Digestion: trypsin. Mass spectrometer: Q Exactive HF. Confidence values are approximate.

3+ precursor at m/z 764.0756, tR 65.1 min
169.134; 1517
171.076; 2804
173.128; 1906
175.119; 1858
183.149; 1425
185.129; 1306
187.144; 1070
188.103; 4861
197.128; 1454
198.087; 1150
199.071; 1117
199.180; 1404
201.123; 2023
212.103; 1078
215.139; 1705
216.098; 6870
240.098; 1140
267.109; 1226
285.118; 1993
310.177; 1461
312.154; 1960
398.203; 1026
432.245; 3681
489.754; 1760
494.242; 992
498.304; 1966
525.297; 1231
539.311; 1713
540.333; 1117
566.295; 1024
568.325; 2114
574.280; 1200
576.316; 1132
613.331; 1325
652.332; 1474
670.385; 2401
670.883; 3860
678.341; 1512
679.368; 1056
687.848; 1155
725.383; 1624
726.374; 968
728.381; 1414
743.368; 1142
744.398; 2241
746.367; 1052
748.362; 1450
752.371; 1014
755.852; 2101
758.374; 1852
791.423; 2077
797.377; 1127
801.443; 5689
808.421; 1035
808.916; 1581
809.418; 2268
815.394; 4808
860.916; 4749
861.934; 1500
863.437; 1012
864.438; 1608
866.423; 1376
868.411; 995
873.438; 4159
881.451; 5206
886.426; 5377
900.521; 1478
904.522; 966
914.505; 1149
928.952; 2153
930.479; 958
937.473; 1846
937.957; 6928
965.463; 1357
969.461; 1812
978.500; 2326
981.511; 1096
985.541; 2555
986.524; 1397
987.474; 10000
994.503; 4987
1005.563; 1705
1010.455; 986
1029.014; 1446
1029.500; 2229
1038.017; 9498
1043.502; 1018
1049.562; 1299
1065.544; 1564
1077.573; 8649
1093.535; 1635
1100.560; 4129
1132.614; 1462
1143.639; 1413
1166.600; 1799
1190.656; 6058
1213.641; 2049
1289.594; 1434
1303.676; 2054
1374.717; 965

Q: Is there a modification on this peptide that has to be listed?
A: Modifications to report: none.

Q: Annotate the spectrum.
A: y(4)+ 498.304 | y(5)+ 613.331 | y(7)+ 815.394 | y(8)+ 886.426 | y(9)+ 987.474 | y(9)++ 494.242 | y(10)+ 1100.560 | y(11)+ 1213.641 | y(17)++ 930.479 | b(2)+ 185.129 | b(5)+ 568.325 | b(8)+ 881.451 | b(9)+ 978.500 | b(9)++ 489.754 | b(10)+ 1077.573 | b(11)+ 1190.656 | y(7)-H2O+ 797.377 | y(8)-H2O+ 868.411 | y(9)-H2O+ 969.461 | b(8)-H2O+ 863.437 | a(5)+ 540.333 | int DPV 312.154

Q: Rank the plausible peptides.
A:
#1 ALVFHPTDPVLITASDDHTLK (99%)

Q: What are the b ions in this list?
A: b2, b5, b8, b9, b10 and b11.